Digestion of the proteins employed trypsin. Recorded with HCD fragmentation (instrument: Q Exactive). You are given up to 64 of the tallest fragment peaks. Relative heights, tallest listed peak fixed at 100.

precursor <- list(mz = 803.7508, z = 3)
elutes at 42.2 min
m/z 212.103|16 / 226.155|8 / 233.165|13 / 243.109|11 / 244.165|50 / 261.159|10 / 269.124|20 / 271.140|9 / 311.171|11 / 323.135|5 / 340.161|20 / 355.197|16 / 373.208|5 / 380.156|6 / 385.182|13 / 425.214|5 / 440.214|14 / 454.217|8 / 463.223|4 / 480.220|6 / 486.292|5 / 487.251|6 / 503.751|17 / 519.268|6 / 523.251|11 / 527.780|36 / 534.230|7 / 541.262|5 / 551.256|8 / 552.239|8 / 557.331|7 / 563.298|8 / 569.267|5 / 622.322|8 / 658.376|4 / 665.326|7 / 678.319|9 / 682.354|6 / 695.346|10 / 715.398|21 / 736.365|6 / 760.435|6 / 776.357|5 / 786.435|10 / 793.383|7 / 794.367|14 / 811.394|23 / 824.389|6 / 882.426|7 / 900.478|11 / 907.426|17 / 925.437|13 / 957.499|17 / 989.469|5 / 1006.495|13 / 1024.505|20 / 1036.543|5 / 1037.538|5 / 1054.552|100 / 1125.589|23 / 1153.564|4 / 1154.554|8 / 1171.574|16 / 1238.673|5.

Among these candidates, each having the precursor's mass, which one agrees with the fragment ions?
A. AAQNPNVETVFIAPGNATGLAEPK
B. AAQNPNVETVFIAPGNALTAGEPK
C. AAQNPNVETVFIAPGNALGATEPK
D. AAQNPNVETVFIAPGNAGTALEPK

Result: D, AAQNPNVETVFIAPGNAGTALEPK. Matched b and y ion counts: 19 for A, 18 for B, 18 for C and 21 for D.

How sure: high, 99%
Fragment assignments:
ion	m/z
NP internal	212.103
y2-H2O	226.155
FI-CO internal	233.165
QN internal	243.109
y2	244.165
FI internal	261.159
PGN internal	269.124
b3	271.140
PNV internal	311.171
QNP internal	340.161
y3-H2O	355.197
y3	373.208
b4	385.182
NPNV internal	425.214
PNVE internal	440.214
y4	486.292
y11-NH3^2	519.268
y11^2	527.780
PNVET internal	541.262
y5	557.331
y12^2	563.298
y6	658.376
b7-NH3	678.319
b7	695.346
y7	715.398
y8	786.435
b8	824.389
y9	900.478
b9-H2O	907.426
b9	925.437
y10	957.499
b10-H2O	1006.495
b10	1024.505
y11-H2O	1036.543
y11-H2O M+1	1037.538
y11	1054.552
y12	1125.589
b11-H2O	1153.564
b11-NH3	1154.554
b11	1171.574
y13	1238.673